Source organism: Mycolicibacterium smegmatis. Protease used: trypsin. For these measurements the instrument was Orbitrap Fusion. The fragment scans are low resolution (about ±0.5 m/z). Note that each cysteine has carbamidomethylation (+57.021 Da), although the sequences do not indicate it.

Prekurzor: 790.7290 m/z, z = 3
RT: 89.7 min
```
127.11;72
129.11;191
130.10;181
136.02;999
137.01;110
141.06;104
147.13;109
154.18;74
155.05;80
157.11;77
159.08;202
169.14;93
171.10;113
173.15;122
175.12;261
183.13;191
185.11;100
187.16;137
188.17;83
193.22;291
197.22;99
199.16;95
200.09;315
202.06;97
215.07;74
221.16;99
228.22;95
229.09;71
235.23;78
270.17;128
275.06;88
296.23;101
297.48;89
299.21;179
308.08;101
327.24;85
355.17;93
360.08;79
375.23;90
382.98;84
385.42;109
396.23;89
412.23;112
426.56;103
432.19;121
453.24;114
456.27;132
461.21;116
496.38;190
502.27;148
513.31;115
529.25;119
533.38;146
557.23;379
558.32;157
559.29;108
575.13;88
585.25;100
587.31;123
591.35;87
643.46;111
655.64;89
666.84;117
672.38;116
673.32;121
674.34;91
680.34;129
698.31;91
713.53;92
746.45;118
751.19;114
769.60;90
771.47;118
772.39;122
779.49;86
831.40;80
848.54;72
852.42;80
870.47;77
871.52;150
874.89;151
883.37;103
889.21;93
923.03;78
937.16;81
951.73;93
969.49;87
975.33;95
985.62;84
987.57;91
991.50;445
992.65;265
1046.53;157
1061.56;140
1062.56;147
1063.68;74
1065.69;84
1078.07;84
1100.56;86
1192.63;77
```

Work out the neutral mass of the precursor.
Taking the proton mass 1.00728 off the m/z and then multiplying by 3 gives 2369.165 Da.

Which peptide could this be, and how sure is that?
1) AQLGGDLNGGYYVAPTIFTGNNK, high

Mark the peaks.
129.11 [y1-H2O], 136.02 [imm Y], 147.13 [y1], 157.11 [b3++], 183.13 [b2-NH3], 200.09 [b2], 375.23 [y3], 432.19 [y4], 496.38 [y9++], 533.38 [y5], 680.34 [y6], 883.37 [b10], 991.50 [y9], 992.65 [y9 M+1], 1046.53 [b11], 1062.56 [y10], 1063.68 [y10 M+1], 1192.63 [b12-NH3]

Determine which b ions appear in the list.
b2, b3, b10 and b11.